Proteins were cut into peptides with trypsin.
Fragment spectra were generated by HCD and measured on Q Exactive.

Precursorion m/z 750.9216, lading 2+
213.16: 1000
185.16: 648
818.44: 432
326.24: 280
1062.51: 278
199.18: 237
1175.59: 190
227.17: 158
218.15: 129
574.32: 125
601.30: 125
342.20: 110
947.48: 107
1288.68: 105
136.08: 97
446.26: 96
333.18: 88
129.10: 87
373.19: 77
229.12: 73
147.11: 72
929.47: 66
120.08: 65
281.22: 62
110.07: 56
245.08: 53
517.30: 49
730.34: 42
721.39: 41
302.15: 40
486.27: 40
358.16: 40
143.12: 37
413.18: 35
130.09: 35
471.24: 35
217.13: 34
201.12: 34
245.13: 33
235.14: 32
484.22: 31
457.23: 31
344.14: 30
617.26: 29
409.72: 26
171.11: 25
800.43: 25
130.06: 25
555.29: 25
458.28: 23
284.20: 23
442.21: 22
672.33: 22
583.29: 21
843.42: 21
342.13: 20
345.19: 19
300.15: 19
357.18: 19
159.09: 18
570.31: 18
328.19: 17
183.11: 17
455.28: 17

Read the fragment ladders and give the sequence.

Neutral precursor mass: 1499.829 Da, from m/z 750.9216 at charge 2+.

y ladder as read from the C-terminus, with water plus a proton (19.018) as the base:
y1 147.11: +128.09 = K
y2 218.15: +71.04 = A
y3 333.18: +115.03 = D
y4 446.26: +113.08 = L/I
y5 517.30: +71.04 = A
y6 574.32: +57.02 = G
y7 721.39: +147.07 = F
y8 818.44: +97.05 = P
y9 947.48: +129.04 = E
y10 1062.51: +115.03 = D
y11 1175.59: +113.08 = L/I
y12 1288.68: +113.09 = L/I
The whole peptide (MH+) lies 212.16 above the last y ion, matching tentatively L/I + V, order unknown

b ions read from the N-terminal end; the starting point is a proton (1.007):
b2 213.16: +212.15 = tentatively L/I + V, order unknown
b3 326.24: +113.08 = L/I

Result: <212.15>LLDEPFGALDAK, incomplete where a mass is shown. Leu and Ile weigh the same, so both are written L.

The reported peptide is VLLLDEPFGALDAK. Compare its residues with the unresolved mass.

212.15: VL, 212.152 by calculation
Total: 1499.824 Da calculated, 1499.829 Da from the precursor.

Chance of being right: 0.99
What each peak is: b2 (213.16); a2 (185.16); y8 (818.44); b3 (326.24); y10 (1062.51); int LL-CO (199.18); y11 (1175.59); int LL (227.17); y2 (218.15); y6 (574.32); int PFGALD (601.30); int LLD (342.20); y9 (947.48); y12 (1288.68); y4 (446.26); y3 (333.18); y1-H2O (129.10); int PFGA (373.19); int LD (229.12); y1 (147.11); y9-H2O (929.47); imm F (120.08); int DE (245.08); y5 (517.30); y7 (721.39); int PFG (302.15); int PFGAL (486.27); int LDE (358.16); y1-NH3 (130.09); int LLDE (471.24); int PF-CO (217.13); y2-NH3 (201.12); int PF (245.13); y8++ (409.72); y8-H2O (800.43); int DEP (342.13); int ALD (300.15); int GALD (357.18); int LLLD (455.28)